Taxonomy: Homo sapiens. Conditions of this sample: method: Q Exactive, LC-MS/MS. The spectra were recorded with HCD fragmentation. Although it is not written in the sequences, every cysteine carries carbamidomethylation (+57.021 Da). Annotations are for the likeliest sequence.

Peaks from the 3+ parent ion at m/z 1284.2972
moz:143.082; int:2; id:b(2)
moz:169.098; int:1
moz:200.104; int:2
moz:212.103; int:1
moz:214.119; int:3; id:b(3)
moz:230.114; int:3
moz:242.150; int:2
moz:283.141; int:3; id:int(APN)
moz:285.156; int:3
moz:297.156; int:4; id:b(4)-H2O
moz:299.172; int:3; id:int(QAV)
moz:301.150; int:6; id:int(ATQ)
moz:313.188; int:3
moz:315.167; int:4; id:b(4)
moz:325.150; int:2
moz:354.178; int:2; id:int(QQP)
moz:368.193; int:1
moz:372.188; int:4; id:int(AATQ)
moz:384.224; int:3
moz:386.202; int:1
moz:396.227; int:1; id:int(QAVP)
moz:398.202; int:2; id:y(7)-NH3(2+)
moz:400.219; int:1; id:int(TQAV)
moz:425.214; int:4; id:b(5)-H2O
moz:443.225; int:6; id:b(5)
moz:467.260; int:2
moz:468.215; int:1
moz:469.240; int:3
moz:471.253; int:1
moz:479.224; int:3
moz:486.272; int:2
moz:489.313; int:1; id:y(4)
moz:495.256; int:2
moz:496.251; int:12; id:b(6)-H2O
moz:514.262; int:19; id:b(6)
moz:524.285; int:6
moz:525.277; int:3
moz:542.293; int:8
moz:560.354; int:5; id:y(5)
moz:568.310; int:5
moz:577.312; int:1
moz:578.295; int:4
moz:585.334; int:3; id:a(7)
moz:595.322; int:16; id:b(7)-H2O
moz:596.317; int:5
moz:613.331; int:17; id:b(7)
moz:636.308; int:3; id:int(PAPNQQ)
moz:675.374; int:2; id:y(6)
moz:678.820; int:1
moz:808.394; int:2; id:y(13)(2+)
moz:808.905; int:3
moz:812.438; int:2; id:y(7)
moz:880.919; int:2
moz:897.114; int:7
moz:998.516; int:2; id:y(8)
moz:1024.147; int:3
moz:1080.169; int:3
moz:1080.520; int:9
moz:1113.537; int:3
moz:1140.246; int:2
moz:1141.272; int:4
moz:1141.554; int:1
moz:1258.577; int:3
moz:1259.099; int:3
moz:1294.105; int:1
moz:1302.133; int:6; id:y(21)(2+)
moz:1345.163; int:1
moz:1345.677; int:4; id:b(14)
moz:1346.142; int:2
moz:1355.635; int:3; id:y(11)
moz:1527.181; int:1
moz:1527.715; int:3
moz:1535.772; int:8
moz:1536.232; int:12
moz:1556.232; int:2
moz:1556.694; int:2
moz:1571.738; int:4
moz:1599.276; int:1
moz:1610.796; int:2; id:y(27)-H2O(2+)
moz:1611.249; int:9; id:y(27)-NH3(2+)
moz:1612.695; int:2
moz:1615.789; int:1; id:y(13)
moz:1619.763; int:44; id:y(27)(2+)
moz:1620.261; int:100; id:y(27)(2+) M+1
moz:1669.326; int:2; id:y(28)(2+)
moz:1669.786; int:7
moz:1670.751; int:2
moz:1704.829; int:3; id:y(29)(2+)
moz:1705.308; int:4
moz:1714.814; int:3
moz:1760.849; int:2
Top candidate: AAATQAVPAPNQQPEVFCNQIFINNEWHDAVSRK (confidence 90%)
Modifications: only the fixed ones | Elemental formula: C169H256N50O52S | Theoretical neutral mass: 3849.8645 Da | Precursor mass error: +1.4 ppm | Matched intensity: 64% | Bond coverage: 15 of 33 | Source protein: Aldehyde dehydrogenase, mitochondrial (ALDH2, P05091) | Residues the ladder does not order: P8-Q13, E15-I21, F22-I23, N24-E26, V31-K34